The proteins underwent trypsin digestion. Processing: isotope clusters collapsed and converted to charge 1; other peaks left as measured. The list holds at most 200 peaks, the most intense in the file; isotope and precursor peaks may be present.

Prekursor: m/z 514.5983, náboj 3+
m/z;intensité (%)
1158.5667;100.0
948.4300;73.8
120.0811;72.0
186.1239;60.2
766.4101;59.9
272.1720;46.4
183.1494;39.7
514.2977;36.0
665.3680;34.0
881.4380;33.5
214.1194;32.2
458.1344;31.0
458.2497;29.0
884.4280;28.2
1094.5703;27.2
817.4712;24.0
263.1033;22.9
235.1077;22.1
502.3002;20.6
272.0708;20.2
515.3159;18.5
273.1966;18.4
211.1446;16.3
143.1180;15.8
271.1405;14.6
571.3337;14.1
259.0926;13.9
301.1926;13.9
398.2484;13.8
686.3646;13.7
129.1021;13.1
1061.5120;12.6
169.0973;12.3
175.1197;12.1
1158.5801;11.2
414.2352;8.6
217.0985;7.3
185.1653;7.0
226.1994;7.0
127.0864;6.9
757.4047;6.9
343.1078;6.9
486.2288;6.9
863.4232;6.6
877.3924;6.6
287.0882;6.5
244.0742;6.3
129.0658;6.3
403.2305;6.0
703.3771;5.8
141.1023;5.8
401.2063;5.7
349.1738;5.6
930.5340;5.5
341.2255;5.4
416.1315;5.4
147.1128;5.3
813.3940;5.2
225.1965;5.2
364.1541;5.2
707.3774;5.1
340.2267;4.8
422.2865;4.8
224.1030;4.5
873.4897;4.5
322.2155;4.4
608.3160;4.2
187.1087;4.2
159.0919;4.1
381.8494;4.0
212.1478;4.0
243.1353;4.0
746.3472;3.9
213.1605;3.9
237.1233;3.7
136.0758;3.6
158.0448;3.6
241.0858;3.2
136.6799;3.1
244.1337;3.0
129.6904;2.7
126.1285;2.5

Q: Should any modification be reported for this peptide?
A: Yes. Present: oxidation on M9.

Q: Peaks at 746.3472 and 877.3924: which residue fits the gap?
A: The gap amounts to 131.0452; the matching residue is methionine (M) at residue mass 131.0405.

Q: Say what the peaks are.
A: y1 147.1128, y3 349.1738, y4 486.2288, y6 746.3472, y7 877.3924, y8 948.4300, y9 1061.5120, y10 1158.5667, b2 214.1194, b3 271.1405, y1-H2O 129.1021, y4-NH3(2+) 235.1077, y7-CH4SO 813.3940, y8-CH4SO 884.4280, y10-CH4SO 1094.5703, a2 186.1239

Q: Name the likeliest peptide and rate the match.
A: NVGLPIAMM(ox)LHSDK
Confidence in the match: 95%

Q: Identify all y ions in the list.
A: y1, y3, y4, y6, y7, y8, y9 and y10.

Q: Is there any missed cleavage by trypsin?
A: Count: 0.